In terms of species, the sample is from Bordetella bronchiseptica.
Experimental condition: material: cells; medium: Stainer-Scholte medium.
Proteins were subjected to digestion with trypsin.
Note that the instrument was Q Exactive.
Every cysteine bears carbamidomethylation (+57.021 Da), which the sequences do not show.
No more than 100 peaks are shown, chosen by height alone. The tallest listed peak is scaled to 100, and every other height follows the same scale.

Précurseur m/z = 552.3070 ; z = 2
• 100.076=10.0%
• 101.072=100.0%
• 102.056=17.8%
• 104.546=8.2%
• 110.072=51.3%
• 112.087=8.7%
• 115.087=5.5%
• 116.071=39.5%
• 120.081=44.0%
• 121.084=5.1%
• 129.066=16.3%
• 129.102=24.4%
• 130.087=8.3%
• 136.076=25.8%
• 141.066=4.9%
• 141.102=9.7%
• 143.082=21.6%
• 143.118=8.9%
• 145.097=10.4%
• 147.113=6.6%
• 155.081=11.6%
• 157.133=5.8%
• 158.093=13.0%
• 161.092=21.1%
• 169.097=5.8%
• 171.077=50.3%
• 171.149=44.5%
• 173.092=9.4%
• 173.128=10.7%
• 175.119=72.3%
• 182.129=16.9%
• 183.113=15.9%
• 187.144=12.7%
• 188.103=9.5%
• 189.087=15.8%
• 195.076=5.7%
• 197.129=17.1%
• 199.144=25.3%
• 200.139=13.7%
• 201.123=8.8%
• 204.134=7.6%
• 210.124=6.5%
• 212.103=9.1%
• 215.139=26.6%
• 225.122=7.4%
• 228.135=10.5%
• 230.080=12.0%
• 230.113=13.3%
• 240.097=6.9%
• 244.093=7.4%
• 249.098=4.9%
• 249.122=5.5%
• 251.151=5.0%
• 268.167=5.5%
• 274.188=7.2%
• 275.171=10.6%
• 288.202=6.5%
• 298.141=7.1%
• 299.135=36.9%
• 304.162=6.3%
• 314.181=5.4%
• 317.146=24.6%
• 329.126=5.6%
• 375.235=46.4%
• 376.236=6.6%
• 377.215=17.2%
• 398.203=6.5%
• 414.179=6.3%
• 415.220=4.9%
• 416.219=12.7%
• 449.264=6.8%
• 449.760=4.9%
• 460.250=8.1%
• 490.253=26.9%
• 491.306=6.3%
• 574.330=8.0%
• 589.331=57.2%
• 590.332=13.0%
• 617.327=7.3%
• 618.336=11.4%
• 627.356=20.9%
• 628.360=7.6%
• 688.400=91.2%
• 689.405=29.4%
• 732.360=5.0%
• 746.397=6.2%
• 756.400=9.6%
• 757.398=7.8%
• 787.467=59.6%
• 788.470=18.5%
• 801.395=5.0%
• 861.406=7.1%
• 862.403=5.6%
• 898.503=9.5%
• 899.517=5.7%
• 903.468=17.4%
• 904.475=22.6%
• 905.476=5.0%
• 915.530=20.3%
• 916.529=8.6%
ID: STQVVVDTVR (prob. 99%)
Modifications: none; Monoisotopic mass: 1102.5982 Da; Explained intensity: 45%; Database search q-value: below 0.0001; Protein match: Riboflavin synthase (ribE, A0A0H3LJ17); Location: 189-198; Taxon: Bordetella bronchiseptica; Order taken from the database: S1-T2, V6-D7
Ions assigned: 175.119 -> y1; 274.188 -> y2; 375.235 -> y3; 589.331 -> y5; 688.400 -> y6; 787.467 -> y7; 915.530 -> y8; 189.087 -> b2; 317.146 -> b3; 416.219 -> b4; 158.093 -> y1-NH3; 898.503 -> y8-NH3; 449.264 -> y8-H2O 2+; 171.077 -> b2-H2O; 299.135 -> b3-H2O; 398.203 -> b4-H2O; 161.092 -> a2; 415.220 -> internal-VVDT; 101.072 -> immonium Q; 112.087 -> immonium R-NH3; 376.236 -> y3 13C; 590.332 -> y5 13C; 689.405 -> y6 13C; 788.470 -> y7 13C; 916.529 -> y8 13C
Probable second peptide in the scan: VVFEHITTR (2+), giving 199.144 -> b2; 377.215 -> y3; 627.356 -> y5; 756.400 -> y6; 903.468 -> y7